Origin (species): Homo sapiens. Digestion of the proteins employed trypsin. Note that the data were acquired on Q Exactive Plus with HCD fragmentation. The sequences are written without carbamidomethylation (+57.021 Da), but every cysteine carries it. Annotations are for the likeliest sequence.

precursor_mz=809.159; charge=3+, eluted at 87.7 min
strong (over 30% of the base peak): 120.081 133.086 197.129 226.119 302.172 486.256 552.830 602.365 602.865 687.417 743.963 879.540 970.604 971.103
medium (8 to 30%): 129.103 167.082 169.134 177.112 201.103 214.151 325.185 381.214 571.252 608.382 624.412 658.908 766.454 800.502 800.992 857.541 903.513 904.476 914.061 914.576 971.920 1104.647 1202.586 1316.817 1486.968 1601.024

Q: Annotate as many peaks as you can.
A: y3 +PVS 302.172; y5 +PS 486.256; b7 766.454; b8 +L 879.540; b10 +PQ 1104.647; b10^2 552.830; b11^2 +V 602.365; b12 +L 1316.817; b12^2 658.908; b13^2 +G 687.417; b14^2 +L 743.963; b15^2 +I 800.502; b17^2 +LN 914.061; b18^2 +L 970.604; int(PV-CO) 169.134; int(PV) 197.129; int(PQ) 226.119; int(PQV) 325.185; int(PSPV) 381.214; b11^2 iso1 602.865; b18^2 iso1 971.103

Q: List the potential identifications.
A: RPLSQLALPQVLGLILNLPSPVS [99%]

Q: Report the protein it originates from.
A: Josephin-2 (JOSD2, Q8TAC2), residues 91 to 113.

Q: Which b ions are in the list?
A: b7, b8, b10, b11, b12, b13, b14, b15, b17 and b18.

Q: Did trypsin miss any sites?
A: None were missed.

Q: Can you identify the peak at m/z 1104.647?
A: That's b10 at m/z 1104.647, in other words the first 10 residues (RPLSQLALPQ), charge 1+.